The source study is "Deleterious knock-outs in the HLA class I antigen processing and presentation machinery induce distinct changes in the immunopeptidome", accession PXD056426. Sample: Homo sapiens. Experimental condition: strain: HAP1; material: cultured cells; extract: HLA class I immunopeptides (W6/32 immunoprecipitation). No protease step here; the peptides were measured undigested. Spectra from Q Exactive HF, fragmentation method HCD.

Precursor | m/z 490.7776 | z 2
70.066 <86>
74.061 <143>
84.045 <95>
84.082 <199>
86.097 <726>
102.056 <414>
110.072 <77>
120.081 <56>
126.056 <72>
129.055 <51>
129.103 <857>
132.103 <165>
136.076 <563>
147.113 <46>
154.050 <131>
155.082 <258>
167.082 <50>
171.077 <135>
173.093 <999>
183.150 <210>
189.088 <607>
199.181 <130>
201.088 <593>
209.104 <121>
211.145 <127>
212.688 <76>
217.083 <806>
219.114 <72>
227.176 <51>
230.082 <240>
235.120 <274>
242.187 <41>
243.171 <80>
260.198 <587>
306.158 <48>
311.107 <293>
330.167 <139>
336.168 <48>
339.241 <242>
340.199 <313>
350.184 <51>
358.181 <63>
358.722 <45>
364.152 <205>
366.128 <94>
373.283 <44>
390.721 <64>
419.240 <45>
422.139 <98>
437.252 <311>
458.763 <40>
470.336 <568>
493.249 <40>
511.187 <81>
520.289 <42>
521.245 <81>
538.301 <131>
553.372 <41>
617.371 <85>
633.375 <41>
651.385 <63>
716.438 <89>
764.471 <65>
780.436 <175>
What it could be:
* SELITPHAI | firm, 99%
Matched intensity: 34% | Bond coverage: 6 of 8 | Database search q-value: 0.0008 | Observed mass: 979.541 Da
Labelled peaks: 132.103 = y1, 340.199 = y3, 437.252 = y4, 538.301 = y5, 651.385 = y6, 764.471 = y7, 217.083 = b2, 330.167 = b3, 419.240 = y4-H2O, 520.289 = y5-H2O, 633.375 = y6-H2O, 189.088 = a2, 306.158 = int. PHA, 336.168 = int. TPH, 70.066 = immonium P, 74.061 = immonium T, 84.045 = immonium E-H2O, 86.097 = immonium L/I, 102.056 = immonium E, 110.072 = immonium H
Likely co-fragmented peptide: AEYM(+15.99)PIKL (2+, m/z 490.76): 201.088 = b2, 260.198 = y2, 364.152 = b3, 373.283 = y3, 470.336 = y4, 511.187 = b4, 617.371 = y5, 780.436 = y6